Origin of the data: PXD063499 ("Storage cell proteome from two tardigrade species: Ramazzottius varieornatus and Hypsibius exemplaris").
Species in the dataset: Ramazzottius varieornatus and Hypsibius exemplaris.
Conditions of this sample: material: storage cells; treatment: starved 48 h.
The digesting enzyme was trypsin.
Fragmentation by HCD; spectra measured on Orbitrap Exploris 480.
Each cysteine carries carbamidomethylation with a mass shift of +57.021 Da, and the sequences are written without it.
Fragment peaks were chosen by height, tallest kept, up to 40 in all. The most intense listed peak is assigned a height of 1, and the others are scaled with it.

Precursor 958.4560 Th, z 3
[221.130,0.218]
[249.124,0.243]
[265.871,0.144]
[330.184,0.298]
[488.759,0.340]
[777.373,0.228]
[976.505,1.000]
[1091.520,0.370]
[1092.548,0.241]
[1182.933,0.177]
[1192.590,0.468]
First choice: FTVENGKVDNFEATETDPSW[Dioxidation]SINIK
P(correct): 35%
Labelled peaks: {"976.505": "y(8)", "488.759": "y(8)^2+", "1091.520": "y(9)", "1192.590": "y(10)", "249.124": "b(2)", "330.184": "b(3)-18", "221.130": "a(2)"}